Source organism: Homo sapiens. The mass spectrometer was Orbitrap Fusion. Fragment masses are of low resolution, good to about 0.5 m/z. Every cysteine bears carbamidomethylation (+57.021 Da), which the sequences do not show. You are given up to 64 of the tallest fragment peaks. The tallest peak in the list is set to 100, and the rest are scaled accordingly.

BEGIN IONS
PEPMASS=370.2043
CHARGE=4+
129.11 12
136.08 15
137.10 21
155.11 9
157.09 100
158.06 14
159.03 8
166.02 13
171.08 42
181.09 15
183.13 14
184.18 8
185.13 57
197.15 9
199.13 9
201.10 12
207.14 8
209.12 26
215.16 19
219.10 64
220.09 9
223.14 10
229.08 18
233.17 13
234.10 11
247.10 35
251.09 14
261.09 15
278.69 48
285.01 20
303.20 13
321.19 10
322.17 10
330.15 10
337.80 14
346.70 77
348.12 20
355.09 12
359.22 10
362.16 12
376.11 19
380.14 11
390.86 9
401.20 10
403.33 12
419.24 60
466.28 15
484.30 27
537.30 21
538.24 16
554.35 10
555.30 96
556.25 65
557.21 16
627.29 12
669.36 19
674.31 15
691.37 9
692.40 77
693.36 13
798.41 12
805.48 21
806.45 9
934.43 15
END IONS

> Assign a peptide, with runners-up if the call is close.
LALDMEIHAYR(+10.01)K(+8.01)
How sure: 0.99

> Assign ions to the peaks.
136.08: immonium Y, 137.10: y1-H2O, 155.11: y1, 157.09: a2, 185.13: b2, 303.20: y2-H2O, 321.19: y2, 346.70: y5^2, 403.33: y6^2, 466.28: y3-H2O, 484.30: y3, 537.30: y4-H2O, 555.30: y4, 692.40: y5, 693.36: y5+i, 805.48: y6, 806.45: y6+i, 934.43: y7

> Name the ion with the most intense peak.
The signal at m/z 157.09 corresponds to a2, namely the first 2 residues (LA), charge 1+, minus CO.

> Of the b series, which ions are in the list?
b2.

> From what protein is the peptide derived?
Prelamin-A/C (LMNA, P02545), residues 367 to 378.

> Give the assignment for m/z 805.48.
You are looking at y6 at m/z 805.48, which corresponds to the last 6 residues (IHAYRK), charge 1+.